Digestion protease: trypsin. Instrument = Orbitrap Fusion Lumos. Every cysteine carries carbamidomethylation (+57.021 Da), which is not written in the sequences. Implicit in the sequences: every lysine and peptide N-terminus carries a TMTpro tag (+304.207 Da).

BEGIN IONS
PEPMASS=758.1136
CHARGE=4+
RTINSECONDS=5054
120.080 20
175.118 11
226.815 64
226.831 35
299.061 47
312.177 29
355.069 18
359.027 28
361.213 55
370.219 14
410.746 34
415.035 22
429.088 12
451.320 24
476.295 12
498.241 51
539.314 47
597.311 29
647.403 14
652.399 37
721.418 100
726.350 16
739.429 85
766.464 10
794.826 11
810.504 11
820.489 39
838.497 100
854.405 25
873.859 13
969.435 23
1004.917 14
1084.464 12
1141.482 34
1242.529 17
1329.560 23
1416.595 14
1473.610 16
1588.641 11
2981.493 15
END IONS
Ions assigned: 175.118 y1, 312.177 y2, 498.241 y4, 597.311 y5, 726.350 y6, 854.405 y7, 969.435 y8, 1084.464 y9, 1141.482 y10, 1242.529 y11, 1329.560 y12, 1416.595 y13, 1473.610 y14, 1588.641 y15, 794.826 y15 2+, 873.859 y17 2+, 539.314 b2, 652.399 b3, 739.429 b4, 838.497 b5, 721.418 b4-H2O, 820.489 b5-H2O, 810.504 a5, 120.080 F immonium
Candidate: SFISVIAGGFGTDGSSTGDDQEVGEHR
P(correct): 99%
Modified residues: only the fixed ones; Explained intensity: 65%; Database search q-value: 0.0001; Residues the ladder does not order: S1-F2, I6-F10, G11-T12, G24-E25